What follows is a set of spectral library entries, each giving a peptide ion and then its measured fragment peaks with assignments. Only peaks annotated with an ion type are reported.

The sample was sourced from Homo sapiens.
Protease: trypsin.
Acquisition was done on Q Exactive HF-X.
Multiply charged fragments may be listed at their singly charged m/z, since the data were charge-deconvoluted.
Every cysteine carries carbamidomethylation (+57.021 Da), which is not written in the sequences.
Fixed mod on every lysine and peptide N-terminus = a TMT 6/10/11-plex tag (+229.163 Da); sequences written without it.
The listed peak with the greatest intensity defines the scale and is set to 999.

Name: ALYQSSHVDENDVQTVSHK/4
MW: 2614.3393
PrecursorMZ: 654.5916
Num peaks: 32
101.071 219 imm. Q
102.055 72 imm. E
110.072 999 imm. H
136.076 135 imm. Y
197.104 74 int. SH-CO
225.099 115 int. SH
230.171 952 whole tag
301.208 126 b1
376.277 662 y1
414.293 233 b2
474.148 62 int. DEND
513.336 561 y2
577.356 195 b3
600.369 716 y3
699.437 151 y4
705.416 168 b4
774.437 81 b5-H2O
792.448 149 b5
861.469 133 b6-H2O
879.480 233 b6
911.520 62 y6-NH3
928.544 54 y6
988.545 171 a7
998.528 142 b7-H2O
1016.539 294 b7
1115.609 147 b8
1230.635 275 b9
1359.679 189 b10
1473.722 155 b11
1570.729 140 b12-H2O
1588.750 813 b12
1687.819 88 b13
Confidence: 99%

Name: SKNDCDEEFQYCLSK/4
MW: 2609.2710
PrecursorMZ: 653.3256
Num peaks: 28
101.071 78 imm. Q
102.055 81 imm. E
120.081 421 imm. F
133.043 104 imm. C(cam)
136.076 351 imm. Y
230.171 341 whole tag
245.077 17 int. DE
259.093 14 int. EE
276.135 47 int. FQ
324.102 20 int. YC
361.153 22 int. CLS
376.277 205 y1
463.309 567 y2
576.394 270 y3
736.425 174 y4
899.489 77 y5
903.533 216 b4
1063.564 54 b5
1178.591 509 b6
1279.640 100 a7
1307.635 481 b7
1408.682 234 a8
1418.664 34 b8-H2O
1436.677 999 b8
1555.751 103 a9
1565.733 15 b9-H2O
1583.747 272 b9
1711.806 233 b10
Confidence: 99%

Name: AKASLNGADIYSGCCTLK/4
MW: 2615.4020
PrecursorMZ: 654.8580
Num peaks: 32
133.043 75 imm. C(cam)
136.076 166 imm. Y
145.061 12 int. SG
218.060 12 int. GC
230.171 111 whole tag
251.104 13 int. YS
305.093 10 int. SGC
376.277 206 y1
489.361 113 y2
590.409 96 y3
729.505 11 b3
750.441 63 y4
816.537 24 b4
901.627 12 a5
910.471 10 y5
929.622 32 b5
967.494 17 y6
1043.668 54 b6
1054.526 16 y7
1100.686 68 b7
1143.729 20 a8
1154.697 11 b8-NH3
1171.724 57 b8
1268.738 11 b9-H2O
1269.727 31 b9-NH3
1286.752 999 b9
1371.840 24 a10
1399.836 191 b10
1534.908 11 a11
1562.899 35 b11
1631.923 11 b12-H2O
1688.942 13 b13-H2O
Confidence: 99%

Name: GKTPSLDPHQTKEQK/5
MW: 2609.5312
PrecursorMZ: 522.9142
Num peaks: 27
102.055 40 imm. E
110.072 236 imm. H
201.124 22 int. SL
207.125 72 int. PH-CO
230.171 292 whole tag
235.120 269 int. PH
266.126 36 int. HQ
376.277 124 y1
504.336 45 y2
601.371 35 y6-H2O^2+
633.379 26 y3
717.504 32 a3
745.499 54 b3
901.589 42 a5
929.584 107 b5
990.637 76 y4
1014.674 68 a6
1042.670 53 b6
1073.675 22 y5-H2O
1091.685 286 y5
1157.696 999 b7
1202.722 151 y6-NH3
1219.745 475 y6
1338.788 49 y7-H2O
1356.803 344 y7
1435.838 37 y8-H2O
1453.856 150 y8
Confidence: 99%

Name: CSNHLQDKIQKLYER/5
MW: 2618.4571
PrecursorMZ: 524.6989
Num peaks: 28
101.071 36 imm. Q
102.055 35 imm. E
110.072 999 imm. H
112.087 43 imm. R-NH3
136.076 122 imm. Y
158.093 37 y1-NH3
175.119 301 y1
230.171 536 whole tag
362.206 38 a1
390.202 121 b1
477.234 117 b2
563.283 137 a3
573.267 38 b3-H2O
580.311 38 y4
591.278 597 b3
700.342 452 a4
711.309 243 b4-NH3
728.336 400 b4
937.567 35 y5
1065.628 46 y6
1178.715 59 y7
1441.764 40 b8
1535.971 195 y8
1650.999 167 y9
1762.036 215 y10-NH3
1779.058 617 y10
1892.142 509 y11
2029.203 39 y12
Confidence: 99%

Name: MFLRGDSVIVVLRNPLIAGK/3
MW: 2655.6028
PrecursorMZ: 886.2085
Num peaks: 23
120.081 106 imm. F
230.171 301 whole tag
361.212 31 b1
376.277 108 y1
433.298 58 y2
504.336 88 y3
508.280 18 b2
617.420 49 y4
827.558 88 y6
941.602 31 y7
949.516 66 b6
1248.702 50 b9
1347.769 96 b10
1446.839 82 b11
1559.923 24 b12
1698.999 54 b13-NH3
1708.111 54 y14
1716.026 49 b13
1802.074 30 a14
1813.041 46 b14-NH3
1830.070 34 b14
1880.161 22 y16
2656.620 999 precursor
Confidence: 99%